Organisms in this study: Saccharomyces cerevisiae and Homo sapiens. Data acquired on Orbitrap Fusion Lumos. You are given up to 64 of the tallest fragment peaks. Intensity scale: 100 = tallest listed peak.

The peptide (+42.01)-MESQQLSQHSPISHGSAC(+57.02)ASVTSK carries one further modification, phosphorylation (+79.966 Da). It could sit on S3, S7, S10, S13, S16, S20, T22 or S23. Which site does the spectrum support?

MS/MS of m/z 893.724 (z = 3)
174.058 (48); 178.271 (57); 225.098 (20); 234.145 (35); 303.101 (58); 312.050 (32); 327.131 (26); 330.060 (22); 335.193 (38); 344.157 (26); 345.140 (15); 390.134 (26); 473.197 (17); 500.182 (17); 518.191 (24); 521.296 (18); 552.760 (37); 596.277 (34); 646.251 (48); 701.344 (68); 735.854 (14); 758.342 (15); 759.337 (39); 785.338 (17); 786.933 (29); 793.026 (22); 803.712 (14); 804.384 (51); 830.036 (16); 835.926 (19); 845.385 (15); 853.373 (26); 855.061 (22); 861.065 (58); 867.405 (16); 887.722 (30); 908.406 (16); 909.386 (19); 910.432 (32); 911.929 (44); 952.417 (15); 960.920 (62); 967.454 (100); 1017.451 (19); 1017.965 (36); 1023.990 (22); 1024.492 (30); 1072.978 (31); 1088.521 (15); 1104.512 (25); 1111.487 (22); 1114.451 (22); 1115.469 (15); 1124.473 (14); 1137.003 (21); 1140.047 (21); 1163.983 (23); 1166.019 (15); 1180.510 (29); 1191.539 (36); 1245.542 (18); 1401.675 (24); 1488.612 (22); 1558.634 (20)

Modification at S10 explains y16^2+ at 853.373 and b9 at 1111.487; modification at S7 does not. The site that agrees with y12^2+ at 596.277, y14^2+ at 701.344 and y12 at 1191.539 is S10 and not S13. S10 accounts for y11^2+ at 552.760, y14^2+ at 701.344 and y10 at 967.454, which S16 cannot do. The modification is assigned to S10: (+42.01)-MESQQLSQHS(+79.97)PISHGSAC(+57.02)ASVTSK.

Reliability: near certain, 99%
Assigned peaks: 174.058 b1 | 225.098 internal SH | 234.145 y2 | 303.101 b2 | 327.131 internal ESQ-H2O | 335.193 y3 | 344.157 internal SQQ | 345.140 internal ESQ | 390.134 b3 | 473.197 internal ESQQ | 500.182 b4-H2O | 518.191 b4 | 521.296 y5 | 552.760 y11^2+ | 596.277 y12^2+ | 646.251 b5 | 701.344 y14^2+ | 735.854 y15-H3PO4^2+ | 759.337 b6 | 793.026 y22^3+ | 804.384 y16-H3PO4^2+ | 853.373 y16^2+ | 861.065 parent-H3PO4^3+ | 887.722 parent-H2O^3+ | 908.406 y17-H2O^2+ | 910.432 y9 | 911.929 y18-H3PO4^2+ | 960.920 y18^2+ | 967.454 y10 | 1017.451 y19^2+ | 1017.965 y19^2+ isotope | 1072.978 y20-NH3^2+ | 1104.512 y11 | 1111.487 b9 | 1114.451 b20-H2O^2+ | 1137.003 y21-NH3^2+ | 1140.047 y22-H3PO4^2+ | 1163.983 b21-H2O^2+ | 1180.510 b10-H3PO4 | 1191.539 y12 | 1401.675 y14 | 1488.612 b12 | 1558.634 b13-NH3